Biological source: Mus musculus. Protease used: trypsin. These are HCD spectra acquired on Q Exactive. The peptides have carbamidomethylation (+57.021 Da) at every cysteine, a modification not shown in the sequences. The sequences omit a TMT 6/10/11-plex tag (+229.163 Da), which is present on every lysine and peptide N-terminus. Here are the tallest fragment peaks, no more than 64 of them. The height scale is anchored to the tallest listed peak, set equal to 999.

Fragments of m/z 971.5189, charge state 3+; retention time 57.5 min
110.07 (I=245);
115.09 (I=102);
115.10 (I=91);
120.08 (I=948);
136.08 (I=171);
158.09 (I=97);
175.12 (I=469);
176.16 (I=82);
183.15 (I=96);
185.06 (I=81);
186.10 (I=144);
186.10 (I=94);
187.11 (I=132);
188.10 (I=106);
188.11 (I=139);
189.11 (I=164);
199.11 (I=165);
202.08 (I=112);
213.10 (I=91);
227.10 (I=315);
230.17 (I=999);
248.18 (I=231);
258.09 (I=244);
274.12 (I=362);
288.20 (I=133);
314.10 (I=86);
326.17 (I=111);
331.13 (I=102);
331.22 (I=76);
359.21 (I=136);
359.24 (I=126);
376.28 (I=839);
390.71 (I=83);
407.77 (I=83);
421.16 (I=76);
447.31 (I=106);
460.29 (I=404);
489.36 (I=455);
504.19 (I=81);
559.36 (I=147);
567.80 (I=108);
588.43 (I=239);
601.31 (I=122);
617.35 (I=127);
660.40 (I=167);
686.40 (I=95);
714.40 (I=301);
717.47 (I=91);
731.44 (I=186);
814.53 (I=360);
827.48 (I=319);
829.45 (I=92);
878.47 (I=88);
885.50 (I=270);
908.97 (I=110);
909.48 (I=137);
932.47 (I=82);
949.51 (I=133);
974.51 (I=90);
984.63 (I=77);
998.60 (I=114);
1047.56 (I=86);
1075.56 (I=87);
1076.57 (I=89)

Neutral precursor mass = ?
The neutral mass is 2911.535 Da, from (m/z − 1.00728) × 3.

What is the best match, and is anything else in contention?
AENGLLM(+15.99)TPCYTANFVAPEVLK
Conf.: 0.98

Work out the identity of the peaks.
intact tag (230.17), F immonium (120.08), y1 (376.28), y2 (489.36), y5 (814.53), b6 (827.48), b5 (714.40), y3 (588.43), Y immonium (136.08), y4^2+ (359.24), b4 (601.31), int PEV (326.17), a5 (686.40), y4 (717.47), b7 (974.51), b8 M+1 (1076.57), b8 (1075.56), y5^2+ (407.77), y7 (984.63), int PCY (421.16)

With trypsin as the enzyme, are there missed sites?
No missed sites.